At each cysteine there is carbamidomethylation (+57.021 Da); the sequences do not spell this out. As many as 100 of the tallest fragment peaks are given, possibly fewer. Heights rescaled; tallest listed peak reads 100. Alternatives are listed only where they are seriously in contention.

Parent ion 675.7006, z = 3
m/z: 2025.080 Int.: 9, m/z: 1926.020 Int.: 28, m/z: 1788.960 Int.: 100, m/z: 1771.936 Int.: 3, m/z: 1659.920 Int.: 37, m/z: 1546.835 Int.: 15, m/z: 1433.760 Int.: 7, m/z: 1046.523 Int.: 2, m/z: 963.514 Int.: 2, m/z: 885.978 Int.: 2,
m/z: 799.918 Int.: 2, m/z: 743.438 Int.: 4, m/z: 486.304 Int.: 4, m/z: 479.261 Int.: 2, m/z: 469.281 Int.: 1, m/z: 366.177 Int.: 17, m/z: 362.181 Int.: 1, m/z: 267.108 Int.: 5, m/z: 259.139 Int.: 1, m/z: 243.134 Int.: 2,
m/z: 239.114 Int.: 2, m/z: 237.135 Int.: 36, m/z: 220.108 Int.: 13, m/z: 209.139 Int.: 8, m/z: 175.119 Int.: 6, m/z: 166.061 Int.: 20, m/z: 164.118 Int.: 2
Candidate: VHELIQQYRDGSLPLTR
Probability correct: 0.99
Runners-up: n/a
Elemental formula: C89H145N27O27
Monoisotopic mass: 2024.0803 Da
Mass error: -0.2 ppm
Intensity explained: 88%
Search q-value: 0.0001
Protein: Multifunctional fusion protein (rpoA, A0A060HJ87)
Neutral mass: 2024.080 Da
What each peak is: 175.119 -> y1, 486.304 -> y4, 743.438 -> y7, 1433.760 -> y12, 1546.835 -> y13, 1659.920 -> y14, 1788.960 -> y15, 1926.020 -> y16, 963.514 -> y16++, 237.135 -> b2, 366.177 -> b3, 479.261 -> b4, 259.139 -> y2-NH3, 469.281 -> y4-NH3, 1771.936 -> y15-NH3, 885.978 -> y15-H2O++, 209.139 -> a2, 2025.080 -> p, 239.114 -> internal-HE-CO, 243.134 -> internal-EL, 267.108 -> internal-HE

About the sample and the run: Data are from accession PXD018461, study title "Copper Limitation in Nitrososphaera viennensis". Sample organism: Nitrososphaera viennensis EN76. The sample: strain: EN76; material: cells; treatment: copper limitation (TETA chelator); time: 13 days; extract: TRIzol protein extract. Protease for the digest: trypsin. These spectra were measured on Q Exactive Plus. The peak lists were processed by MaxQuant, which moves fragments of known charge to their 1+ m/z.